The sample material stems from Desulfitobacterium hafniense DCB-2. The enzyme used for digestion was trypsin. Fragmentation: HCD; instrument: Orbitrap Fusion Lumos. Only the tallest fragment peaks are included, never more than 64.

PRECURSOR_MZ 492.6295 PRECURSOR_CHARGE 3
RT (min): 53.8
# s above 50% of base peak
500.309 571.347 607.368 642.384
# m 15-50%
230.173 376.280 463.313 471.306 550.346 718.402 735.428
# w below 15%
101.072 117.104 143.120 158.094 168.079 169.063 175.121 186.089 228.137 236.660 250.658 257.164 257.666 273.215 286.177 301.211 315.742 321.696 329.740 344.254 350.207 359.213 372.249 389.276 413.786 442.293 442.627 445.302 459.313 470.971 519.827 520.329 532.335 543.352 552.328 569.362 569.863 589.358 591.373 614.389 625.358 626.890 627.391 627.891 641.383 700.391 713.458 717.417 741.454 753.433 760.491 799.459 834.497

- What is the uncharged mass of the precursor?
  Neutral mass: 1474.867 Da; formula: (m/z − 1.00728) × 3.

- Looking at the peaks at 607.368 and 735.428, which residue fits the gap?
  That is a gap of 128.060, so it matches glutamine (Q) (residue mass 128.059).

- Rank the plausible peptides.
  (tmt)-AAQAAVQGSSK(tmt) (almost certain)

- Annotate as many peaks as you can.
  {"immonium Q": 101.072, "int QG-CO": 158.094, "int QG": 186.089, "int VQ": 228.137, "whole tag": 230.173, "a1": 273.215, "b1": 301.211, "a2": 344.254, "y5-H2O++": 359.213, "b2": 372.249, "y1": 376.280, "y2-H2O": 445.302, "y2": 463.313, "b3": 500.309, "y3-H2O": 532.335, "a4": 543.352, "y3": 550.346, "b4": 571.347, "y4-H2O": 589.358, "y4": 607.368, "a5": 614.389, "b5-NH3": 625.358, "b5": 642.384, "a6": 713.458, "y5-H2O": 717.417, "y5-NH3": 718.402, "y5": 735.428, "b6": 741.454, "y6": 834.497}

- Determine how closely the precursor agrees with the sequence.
  m/z (calc) = 492.6243; error = +10.6 ppm.